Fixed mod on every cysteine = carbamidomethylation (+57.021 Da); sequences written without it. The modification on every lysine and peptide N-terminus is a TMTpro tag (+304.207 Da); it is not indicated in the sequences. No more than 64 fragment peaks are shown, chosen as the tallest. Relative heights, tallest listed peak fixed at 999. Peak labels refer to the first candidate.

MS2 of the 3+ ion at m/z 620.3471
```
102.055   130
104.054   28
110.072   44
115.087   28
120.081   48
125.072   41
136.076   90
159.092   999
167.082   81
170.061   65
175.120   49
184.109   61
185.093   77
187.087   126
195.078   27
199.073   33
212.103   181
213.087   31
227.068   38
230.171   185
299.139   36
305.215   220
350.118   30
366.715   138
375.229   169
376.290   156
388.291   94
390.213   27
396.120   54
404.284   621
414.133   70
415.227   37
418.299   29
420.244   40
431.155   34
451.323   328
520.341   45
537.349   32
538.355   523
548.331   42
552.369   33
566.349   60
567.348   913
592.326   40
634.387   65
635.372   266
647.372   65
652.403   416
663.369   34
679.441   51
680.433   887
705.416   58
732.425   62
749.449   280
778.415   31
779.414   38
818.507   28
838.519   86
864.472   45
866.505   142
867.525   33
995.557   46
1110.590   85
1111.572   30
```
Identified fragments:
  102.055 imm(E)
  136.076 imm(Y)
  159.092 imm(W)
  184.109 int. PN-CO
  185.093 int. DP-CO
  212.103 int. PN
  213.087 int. DP
  305.215 intact tag
  366.715 y4-NH3++
  375.229 y4++
  376.290 a1
  404.284 b1
  431.155 int. WED
  451.323 y1
  520.341 y2-H2O
  538.355 y2
  567.348 b2
  634.387 y3-H2O
  635.372 y3-NH3
  652.403 y3
  680.433 b3
  732.425 y4-NH3
  749.449 y4
  838.519 a4
  864.472 y5
  866.505 b4
  995.557 b5
  1110.590 b6
Best hit: VYLWEDPNSK
Confidence: 99%
Close rivals: none
Modifications: only the fixed ones
Molecular formula: C74[13C]14H133N15[15N]4O24
Theoretical neutral mass: 1858.0122 Da
Error: +3.9 ppm
Backbone bonds with an ion: 9 of 9
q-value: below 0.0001
Protein's organism: Mus musculus
Observed mass: 1858.019 Da
Order not fixed by the main ion series: none

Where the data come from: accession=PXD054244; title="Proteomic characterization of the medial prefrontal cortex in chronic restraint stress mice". The sample originates from Mus musculus. The sample: material: medial prefrontal cortex. Enzyme: trypsin. Data were collected on Orbitrap Fusion Lumos.